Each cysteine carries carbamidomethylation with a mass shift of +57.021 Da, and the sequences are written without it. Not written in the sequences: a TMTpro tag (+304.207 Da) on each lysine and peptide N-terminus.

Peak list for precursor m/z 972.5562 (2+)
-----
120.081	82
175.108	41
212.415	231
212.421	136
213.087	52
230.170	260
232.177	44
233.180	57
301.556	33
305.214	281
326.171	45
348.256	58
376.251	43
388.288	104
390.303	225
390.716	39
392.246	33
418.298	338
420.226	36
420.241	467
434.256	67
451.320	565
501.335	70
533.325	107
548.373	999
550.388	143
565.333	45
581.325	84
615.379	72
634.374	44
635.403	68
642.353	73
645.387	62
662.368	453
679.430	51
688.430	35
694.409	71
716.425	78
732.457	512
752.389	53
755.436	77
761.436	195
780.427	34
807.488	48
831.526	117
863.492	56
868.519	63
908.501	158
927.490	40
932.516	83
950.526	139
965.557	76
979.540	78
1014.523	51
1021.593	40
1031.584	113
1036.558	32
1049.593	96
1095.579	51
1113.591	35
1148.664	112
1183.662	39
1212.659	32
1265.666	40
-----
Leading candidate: DLEVFAGTQEVK, probability 90%
Modifications: only the fixed ones
Chemical formula: C75[13C]14H144N16[15N]4O27
Theoretical neutral mass: 1943.0861 Da
Matched intensity: 36%
Bond coverage: 11 of 11
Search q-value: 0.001
Protein: Methenyltetrahydrofolate synthase domain-containing protein (Mthfsd, A0ABK0LWI4)
Organism: Rattus norvegicus
Residues whose order the peaks leave open: none
Annotation:
- 120.081: imm F
- 305.214: intact tag
- 392.246: a1
- 420.241: b1
- 451.320: y1
- 533.325: b2
- 550.388: y2
- 634.374: a3
- 662.368: b3
- 679.430: y3
- 761.436: b4
- 807.488: y4
- 908.501: b5
- 965.557: y6
- 979.540: b6
- 1036.558: b7
- 1183.662: y8
- 1265.666: b9
Looks chimeric with: IM[Oxidation]NTFSVVPSPK [z=2] - y2 548.373, b2 565.333, y3 635.403, y4 732.457, b4 780.427, y5 831.526, b5 927.490, b6 1014.523, b7 1113.591, b8 1212.659

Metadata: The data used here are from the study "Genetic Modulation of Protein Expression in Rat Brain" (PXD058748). The sample under study is from Rattus norvegicus. Conditions of this sample: material: whole brain. Proteins were digested with trypsin. Tandem mass spectra were obtained on Orbitrap Fusion by means of HCD fragmentation.